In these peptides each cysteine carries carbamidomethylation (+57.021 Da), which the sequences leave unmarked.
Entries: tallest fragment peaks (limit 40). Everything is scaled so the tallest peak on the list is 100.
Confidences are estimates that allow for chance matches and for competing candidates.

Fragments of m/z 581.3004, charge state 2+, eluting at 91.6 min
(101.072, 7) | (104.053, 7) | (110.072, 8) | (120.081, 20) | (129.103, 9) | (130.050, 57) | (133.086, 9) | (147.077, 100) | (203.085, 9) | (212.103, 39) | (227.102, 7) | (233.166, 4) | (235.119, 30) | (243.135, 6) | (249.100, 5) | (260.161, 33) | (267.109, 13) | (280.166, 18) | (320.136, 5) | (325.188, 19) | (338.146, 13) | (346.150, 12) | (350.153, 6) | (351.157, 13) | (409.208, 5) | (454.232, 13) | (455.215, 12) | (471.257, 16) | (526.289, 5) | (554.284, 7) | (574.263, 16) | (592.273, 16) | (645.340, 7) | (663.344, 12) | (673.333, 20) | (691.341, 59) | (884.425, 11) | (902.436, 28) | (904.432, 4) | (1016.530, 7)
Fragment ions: 101.072: imm Q, 110.072: imm H, 130.050: y1-NH3, 147.077: y1, 212.103: internal PN, 227.102: internal PE, 235.119: b2, 243.135: y2-NH3, 260.161: y2, 325.188: internal PNL, 346.150: b3-H2O, 454.232: y4-NH3, 455.215: internal PEID, 471.257: y4, 554.284: internal PEIDV, 574.263: b5-H2O, 592.273: b5, 663.344: a6, 673.333: b6-H2O, 691.341: b6, 884.425: b8-H2O, 902.436: b8
Putative peptide: HPEIDVPNLQ
Chance of being right: 99%
Modified residues: none | Matched intensity: 77% | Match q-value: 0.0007 | From protein: Plectin/eS10 N-terminal domain-containing protein (AXG93_773s1910, A0A176WA08) | Residues: 43-52 | Precursor neutral mass: 1160.586 Da | Peptide ends: one end was not made by the enzyme | Order taken from the database: H1-P2, E3-D5, P7-N8

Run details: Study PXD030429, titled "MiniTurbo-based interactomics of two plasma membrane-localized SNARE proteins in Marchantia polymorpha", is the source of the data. The sample derives from Marchantia polymorpha. Protease used: trypsin. MS/MS on Q Exactive, fragmentation by HCD.